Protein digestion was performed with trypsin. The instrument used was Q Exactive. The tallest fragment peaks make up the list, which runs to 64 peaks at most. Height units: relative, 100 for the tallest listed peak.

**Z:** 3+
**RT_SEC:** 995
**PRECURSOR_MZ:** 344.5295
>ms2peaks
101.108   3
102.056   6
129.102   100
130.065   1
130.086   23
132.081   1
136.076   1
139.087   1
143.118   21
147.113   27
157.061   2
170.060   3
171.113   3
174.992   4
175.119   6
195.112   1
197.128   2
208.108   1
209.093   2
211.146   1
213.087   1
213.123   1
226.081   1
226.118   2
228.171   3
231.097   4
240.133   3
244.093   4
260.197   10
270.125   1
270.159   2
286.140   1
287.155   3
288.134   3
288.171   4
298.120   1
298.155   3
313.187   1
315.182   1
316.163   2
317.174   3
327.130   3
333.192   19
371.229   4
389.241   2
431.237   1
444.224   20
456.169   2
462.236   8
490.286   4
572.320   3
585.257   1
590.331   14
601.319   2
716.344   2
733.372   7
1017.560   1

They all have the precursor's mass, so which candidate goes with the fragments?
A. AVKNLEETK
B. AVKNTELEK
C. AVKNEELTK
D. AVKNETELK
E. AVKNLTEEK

Candidate D. b and y ion matches: 4 for A, 5 for B, 5 for C, 7 for D and 4 for E.

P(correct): 0.99
Explained peaks: 101.108 = K immonium, 102.056 = E immonium, 129.102 = y1-H2O, 130.086 = y1-NH3, 143.118 = a2, 147.113 = y1, 171.113 = b2, 260.197 = y2, 371.229 = y3-H2O, 389.241 = y3, 431.237 = y7^2, 490.286 = y4, 601.319 = y5-H2O, 716.344 = y6-NH3, 733.372 = y6